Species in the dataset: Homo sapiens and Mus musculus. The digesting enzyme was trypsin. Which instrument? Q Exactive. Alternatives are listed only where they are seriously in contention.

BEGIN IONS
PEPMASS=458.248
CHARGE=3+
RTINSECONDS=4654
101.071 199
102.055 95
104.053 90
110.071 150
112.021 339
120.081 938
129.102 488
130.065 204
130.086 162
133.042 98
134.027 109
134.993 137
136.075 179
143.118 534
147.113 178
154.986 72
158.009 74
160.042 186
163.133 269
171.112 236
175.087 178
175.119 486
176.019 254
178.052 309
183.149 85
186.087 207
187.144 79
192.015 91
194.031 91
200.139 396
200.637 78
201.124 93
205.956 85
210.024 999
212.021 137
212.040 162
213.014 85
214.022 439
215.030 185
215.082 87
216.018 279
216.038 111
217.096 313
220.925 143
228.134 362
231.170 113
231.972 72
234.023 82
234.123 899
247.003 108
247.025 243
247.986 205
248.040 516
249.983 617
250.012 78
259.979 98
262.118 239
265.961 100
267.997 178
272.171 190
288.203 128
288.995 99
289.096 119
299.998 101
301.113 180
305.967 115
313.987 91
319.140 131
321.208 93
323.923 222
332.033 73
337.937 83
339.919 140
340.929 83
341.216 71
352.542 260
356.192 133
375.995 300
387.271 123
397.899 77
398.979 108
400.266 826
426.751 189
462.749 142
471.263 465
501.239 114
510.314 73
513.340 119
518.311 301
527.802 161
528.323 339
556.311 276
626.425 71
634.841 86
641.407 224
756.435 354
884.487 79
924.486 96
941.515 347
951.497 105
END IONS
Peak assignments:
  175.12 y1 +R
  400.27 y3 +PK
  200.64 y3++
  528.32 y4 +Q
  641.41 y5 +I
  321.21 y5++
  756.44 y6 +D
  884.49 y7 +Q
  941.52 y8 +G
  471.26 y8++
  527.80 y9++ +I
  556.31 y10++ +G
  262.12 b2 +NF
  319.14 b3 +G
  510.31 y4-H2O
  924.49 y8-NH3
  462.75 y8-NH3++
  234.12 a2
  228.13 int. GIG
  301.11 int. GQD
  356.19 int. GIGQ
  101.07 Imm-Q
  120.08 Imm-F
Putative peptide: NFGIGQDIQPKR
ID confidence: high
PTMs: none
Elemental formula: C60H97N19O18
Calculated mass: 1371.7259 Da
Observed mass: 1371.722 Da
Order not shown by the fragments: N1-F2, P10-K11